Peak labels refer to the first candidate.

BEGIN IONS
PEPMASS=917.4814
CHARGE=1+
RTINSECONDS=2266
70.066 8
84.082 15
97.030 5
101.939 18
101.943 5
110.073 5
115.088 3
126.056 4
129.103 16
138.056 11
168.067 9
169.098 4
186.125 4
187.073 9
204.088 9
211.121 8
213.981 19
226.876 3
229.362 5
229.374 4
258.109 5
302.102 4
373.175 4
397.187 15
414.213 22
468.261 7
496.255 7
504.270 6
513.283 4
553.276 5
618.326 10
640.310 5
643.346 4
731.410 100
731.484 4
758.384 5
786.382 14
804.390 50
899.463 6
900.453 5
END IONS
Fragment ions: 187.073 = b2+, 258.109 = b3+, 373.175 = int(VGSE), 397.187 = b4-NH3+, 414.213 = b4+, 496.255 = b5-NH3+, 504.270 = y5+, 513.283 = b5+, 553.276 = b6-NH3+, 640.310 = b7-NH3+, 643.346 = y6-NH3+, 731.410 = y7+, 758.384 = a8+, 786.382 = b8+, 899.463 = precursor-H2O+, 900.453 = precursor-NH3+
Peptide call: GEARVGSEL (confidence 99%)
Modified residues: none
Formula: C37H64N12O15
Monoisotopic mass: 916.4614 Da
Explained intensity: 48%
Backbone bonds with an ion: 5 of 8
Source protein: General transcription factor 3C polypeptide 1 (GTF3C1, Q12789)
Residues: 1179-1187
Taxon: Homo sapiens

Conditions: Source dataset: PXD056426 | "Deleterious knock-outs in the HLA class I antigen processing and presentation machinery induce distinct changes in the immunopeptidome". Organism: Homo sapiens. Experimental condition: strain: HAP1; material: cultured cells; extract: HLA class I immunopeptides (W6/32 immunoprecipitation). Take into account that no protease digestion was applied to these peptides. Which instrument and fragmentation? Q Exactive HF and HCD.